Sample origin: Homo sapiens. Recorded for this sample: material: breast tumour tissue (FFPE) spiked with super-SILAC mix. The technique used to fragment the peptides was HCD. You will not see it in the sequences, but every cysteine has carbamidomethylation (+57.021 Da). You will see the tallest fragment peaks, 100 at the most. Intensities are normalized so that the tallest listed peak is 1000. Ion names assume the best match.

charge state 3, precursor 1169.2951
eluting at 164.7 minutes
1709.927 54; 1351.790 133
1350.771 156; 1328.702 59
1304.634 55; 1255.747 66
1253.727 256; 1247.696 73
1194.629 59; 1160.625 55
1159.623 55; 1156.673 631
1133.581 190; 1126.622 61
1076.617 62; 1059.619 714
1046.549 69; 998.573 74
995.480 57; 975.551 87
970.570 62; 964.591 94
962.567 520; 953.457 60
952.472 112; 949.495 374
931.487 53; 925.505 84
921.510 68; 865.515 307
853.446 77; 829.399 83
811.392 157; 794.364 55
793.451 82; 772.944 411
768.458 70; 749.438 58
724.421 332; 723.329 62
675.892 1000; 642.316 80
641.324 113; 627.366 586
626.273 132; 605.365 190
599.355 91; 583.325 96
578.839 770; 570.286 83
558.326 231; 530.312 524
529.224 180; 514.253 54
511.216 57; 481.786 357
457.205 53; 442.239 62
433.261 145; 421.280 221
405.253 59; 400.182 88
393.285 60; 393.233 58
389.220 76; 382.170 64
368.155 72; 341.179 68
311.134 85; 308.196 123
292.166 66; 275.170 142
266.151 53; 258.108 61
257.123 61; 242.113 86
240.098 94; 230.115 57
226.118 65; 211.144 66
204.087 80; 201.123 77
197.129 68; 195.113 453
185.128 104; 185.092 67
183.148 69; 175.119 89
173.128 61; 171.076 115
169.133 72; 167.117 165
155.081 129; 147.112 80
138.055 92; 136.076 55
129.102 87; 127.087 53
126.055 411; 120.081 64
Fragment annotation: y1 147.112; y3 275.170; y6 558.326; y8 768.458; y9 865.515; y9^2+ 433.261; y10 962.567; y10^2+ 481.786; y11 1059.619; y11^2+ 530.312; y12 1156.673; y12^2+ 578.839; y13 1253.727; y13^2+ 627.366; y14 1350.771; y14^2+ 675.892; y15^2+ 724.421; y16^2+ 772.944; y1-H2O 129.102; y2-NH3 201.123; b5-NH3 511.216; internal PG-CO 127.087; internal PG 155.081; internal PP-CO 167.117; internal PL-CO 183.148; internal PS 185.092; internal PP 195.113; internal PL 211.144; internal PGS 242.113; internal PPP 292.166; internal PPL 308.196; internal PSVG 341.179; internal PPPP 389.220; internal PGSSA 400.182; internal PPLL 421.280; internal PGSSAE 529.224; internal PPPPPP 583.325; internal PPPPPL 599.355
Match: [Carbamyl]-QASTPPPPPPPPLLPGSSAEPPPPPPPPPLPSVGAK
Conf.: fairly high
Lower-ranked matches: none in contention
Monoisotopic mass: 3504.8657 Da
Mass error: -0.6 ppm
Cleavages seen: 12 of 35
Protein: Inverted formin-2 (INF2, Q27J81)
Protein's organism: Homo sapiens
Residues the ladder does not order: Q1-E20, P29-L30, P31-V33, G34-A35